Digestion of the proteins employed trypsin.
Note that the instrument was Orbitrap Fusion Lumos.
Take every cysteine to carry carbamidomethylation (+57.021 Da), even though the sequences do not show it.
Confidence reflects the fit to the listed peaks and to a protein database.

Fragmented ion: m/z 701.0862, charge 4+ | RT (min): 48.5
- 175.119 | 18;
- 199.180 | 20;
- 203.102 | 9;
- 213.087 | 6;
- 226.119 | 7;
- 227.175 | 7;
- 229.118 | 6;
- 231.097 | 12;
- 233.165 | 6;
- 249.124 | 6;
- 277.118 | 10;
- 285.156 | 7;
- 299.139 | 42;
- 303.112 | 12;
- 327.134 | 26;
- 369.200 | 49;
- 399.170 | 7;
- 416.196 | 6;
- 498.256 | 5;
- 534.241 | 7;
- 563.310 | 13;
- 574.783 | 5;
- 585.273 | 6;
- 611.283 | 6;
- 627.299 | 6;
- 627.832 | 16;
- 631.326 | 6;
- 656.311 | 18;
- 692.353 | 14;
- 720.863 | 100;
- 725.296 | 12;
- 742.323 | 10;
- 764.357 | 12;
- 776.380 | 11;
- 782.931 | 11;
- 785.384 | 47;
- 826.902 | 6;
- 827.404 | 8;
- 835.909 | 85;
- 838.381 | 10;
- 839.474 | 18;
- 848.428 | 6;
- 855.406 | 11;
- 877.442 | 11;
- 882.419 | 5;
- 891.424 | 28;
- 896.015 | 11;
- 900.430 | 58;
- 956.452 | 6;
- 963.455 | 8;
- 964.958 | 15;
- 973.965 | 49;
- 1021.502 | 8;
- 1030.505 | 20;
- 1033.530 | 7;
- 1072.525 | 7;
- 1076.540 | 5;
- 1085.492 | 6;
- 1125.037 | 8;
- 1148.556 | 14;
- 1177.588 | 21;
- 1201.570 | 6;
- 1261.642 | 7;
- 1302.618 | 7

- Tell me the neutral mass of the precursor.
  2800.316 Da; that is (m/z − 1.00728) times 4.

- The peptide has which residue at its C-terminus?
  Arginine, R.

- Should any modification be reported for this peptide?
  No modification to report.

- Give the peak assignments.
  y1 +R: 175.12
y3 +GH: 369.20
y5 +TD: 585.27
y6 +A: 656.31
y10++: 563.31
y11++ +E: 627.83
y12++ +E: 692.35
y13++ +G: 720.86
y14++ +E: 785.38
y15++ +T: 835.91
y16++ +E: 900.43
y17++ +F: 973.97
y18++ +L: 1030.51
b2 +YY: 327.13
b5 +LNG: 611.28
b6 +M: 742.32
b7 +L: 855.41
y9-NH3++: 498.26
y14-H2O++: 776.38
y15-H2O++: 826.90
y16-H2O++: 891.42
y18-H2O++: 1021.50
b6-NH3: 725.30
b7-NH3: 838.38
a2: 299.14
int(ET-CO): 203.10
int(ET-H2O): 213.09
int(ET): 231.10
int(FE-CO): 249.12
int(FE): 277.12
int(LNG): 285.16
int(NGM): 303.11
int(LNGM): 416.20
y15-H2O++ isotope: 827.40

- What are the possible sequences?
  YYLNGMLFETEGEELRTVATDGHR (prob. 99%)

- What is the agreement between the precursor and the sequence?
  The deviation from the calculated m/z of 701.0854 is +1.1 ppm.

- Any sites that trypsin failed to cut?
  Total missed: 1 (after R16).